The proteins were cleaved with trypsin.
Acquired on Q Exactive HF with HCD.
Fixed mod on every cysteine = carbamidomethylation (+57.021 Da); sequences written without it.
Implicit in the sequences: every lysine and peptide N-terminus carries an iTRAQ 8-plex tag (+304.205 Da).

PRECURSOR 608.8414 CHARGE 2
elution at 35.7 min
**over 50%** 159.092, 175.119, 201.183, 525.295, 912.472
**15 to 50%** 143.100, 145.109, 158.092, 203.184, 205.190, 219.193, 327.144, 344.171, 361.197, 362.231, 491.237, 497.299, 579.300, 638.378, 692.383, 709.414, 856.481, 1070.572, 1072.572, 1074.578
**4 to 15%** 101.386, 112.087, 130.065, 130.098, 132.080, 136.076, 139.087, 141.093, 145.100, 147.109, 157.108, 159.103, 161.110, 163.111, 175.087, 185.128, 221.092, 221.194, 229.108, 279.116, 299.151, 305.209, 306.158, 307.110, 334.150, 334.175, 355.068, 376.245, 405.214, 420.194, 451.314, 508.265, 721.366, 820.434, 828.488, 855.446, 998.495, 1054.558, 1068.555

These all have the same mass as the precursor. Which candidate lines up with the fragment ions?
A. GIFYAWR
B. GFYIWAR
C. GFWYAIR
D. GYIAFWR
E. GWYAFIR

GYIAFWR, labeled D.

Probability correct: 99%
Annotation: R-NH3 immonium (112.087); Y immonium (136.076); y1-H2O (157.108); y1-NH3 (158.092); W immonium (159.092); y1 (175.119); internal IA (185.128); whole tag (305.209); y2-NH3 (344.171); y2 (361.197); b1 (362.231); y3-NH3 (491.237); a2 (497.299); y3 (508.265); b2 (525.295); y4 (579.300); b3 (638.378); y5 (692.383); b4 (709.414); a5 (828.488); y6 (855.446); b5 (856.481)